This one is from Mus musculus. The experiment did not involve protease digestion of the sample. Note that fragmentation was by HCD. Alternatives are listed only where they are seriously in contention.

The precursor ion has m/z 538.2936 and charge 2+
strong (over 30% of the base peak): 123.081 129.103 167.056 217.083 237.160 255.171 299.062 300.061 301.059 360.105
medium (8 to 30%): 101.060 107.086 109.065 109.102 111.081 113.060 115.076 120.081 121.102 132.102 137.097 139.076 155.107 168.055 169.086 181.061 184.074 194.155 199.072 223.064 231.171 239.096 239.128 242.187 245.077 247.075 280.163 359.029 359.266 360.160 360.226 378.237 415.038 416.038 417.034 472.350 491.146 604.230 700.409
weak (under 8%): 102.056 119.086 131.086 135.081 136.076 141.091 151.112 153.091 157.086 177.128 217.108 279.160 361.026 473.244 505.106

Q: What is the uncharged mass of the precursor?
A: 1074.573 Da, found by subtracting 1.00728 from the m/z and multiplying the difference by 2.

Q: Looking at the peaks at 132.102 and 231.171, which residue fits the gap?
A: Measured gap 99.069 versus residue mass 99.068: a match to valine (V).

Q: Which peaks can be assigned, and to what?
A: 132.102 [y1], 231.171 [y2], 359.266 [y3], 472.350 [y4], 245.077 [b2], 360.105 [b3], 491.146 [b4], 604.230 [b5], 217.083 [a2], 102.056 [E immonium]

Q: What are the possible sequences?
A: DEDMLLKVL - 0.99